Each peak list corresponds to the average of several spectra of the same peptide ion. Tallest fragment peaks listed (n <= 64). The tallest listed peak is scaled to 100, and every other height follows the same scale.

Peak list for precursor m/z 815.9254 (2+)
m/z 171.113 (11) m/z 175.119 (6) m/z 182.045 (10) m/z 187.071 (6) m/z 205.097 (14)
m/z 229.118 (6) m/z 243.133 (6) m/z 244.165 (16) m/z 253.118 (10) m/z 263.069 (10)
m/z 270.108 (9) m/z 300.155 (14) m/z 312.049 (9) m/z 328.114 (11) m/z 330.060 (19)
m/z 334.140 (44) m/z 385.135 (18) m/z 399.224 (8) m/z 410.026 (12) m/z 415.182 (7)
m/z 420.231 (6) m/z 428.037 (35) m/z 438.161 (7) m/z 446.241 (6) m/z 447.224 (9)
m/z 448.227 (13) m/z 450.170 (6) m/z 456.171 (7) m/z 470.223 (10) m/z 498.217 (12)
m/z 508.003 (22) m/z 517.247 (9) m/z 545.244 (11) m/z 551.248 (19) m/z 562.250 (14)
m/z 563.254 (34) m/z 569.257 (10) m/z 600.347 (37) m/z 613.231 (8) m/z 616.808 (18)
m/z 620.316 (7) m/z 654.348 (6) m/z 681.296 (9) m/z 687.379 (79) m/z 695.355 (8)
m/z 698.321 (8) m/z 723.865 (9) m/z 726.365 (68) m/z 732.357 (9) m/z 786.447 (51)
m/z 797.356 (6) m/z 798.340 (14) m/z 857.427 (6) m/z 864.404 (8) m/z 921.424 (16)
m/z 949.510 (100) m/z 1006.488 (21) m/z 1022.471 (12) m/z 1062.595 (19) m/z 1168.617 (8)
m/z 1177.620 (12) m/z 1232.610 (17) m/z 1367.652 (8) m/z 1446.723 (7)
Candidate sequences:
  LAGPDDIYVSPSQIR (very high)
Intensity explained: 38%
Cleavages seen: 9 of 14
Fragment matches:
* 175.119 = y1
* 270.108 = GPD internal
* 328.114 = PDD internal
* 385.135 = GPDD internal
* 447.224 = YVSP internal
* 551.248 = b6-H2O
* 569.257 = b6
* 600.347 = y5
* 687.379 = y6
* 695.355 = y12^2
* 723.865 = y13^2
* 786.447 = y7
* 949.510 = y8
* 1062.595 = y9
* 1177.620 = y10
* 1446.723 = y13

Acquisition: The biological source of the sample is Escherichia coli. Fragmentation used: HCD.